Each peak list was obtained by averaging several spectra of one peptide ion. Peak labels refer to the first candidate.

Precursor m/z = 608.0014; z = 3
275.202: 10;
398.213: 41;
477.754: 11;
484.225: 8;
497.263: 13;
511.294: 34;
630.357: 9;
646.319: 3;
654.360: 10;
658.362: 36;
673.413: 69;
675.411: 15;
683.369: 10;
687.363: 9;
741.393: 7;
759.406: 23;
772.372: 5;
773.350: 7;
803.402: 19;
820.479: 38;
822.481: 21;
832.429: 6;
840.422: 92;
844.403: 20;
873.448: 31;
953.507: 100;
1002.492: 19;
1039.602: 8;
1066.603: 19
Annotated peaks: 275.202 -> y2 +KK, 673.413 -> y6, 820.479 -> y7 +F, 398.213 -> b3 +HFI, 511.294 -> b4 +L, 658.362 -> b5 +F, 759.406 -> b6 +T, 873.448 -> b7 +N, 1002.492 -> b8 +E, 741.393 -> b6-H2O, 630.357 -> a5
Proposed sequence: HFILFTNEFGLIDKK
Estimated confidence: confident
Mods: none
Theoretical neutral mass: 1820.9825 Da
Matched intensity: 46%
Cleavages seen: 8 of 14
Order taken from the database: H1-I3, G10-D13

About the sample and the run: Species: Zea mays. The spectra were recorded with CID fragmentation.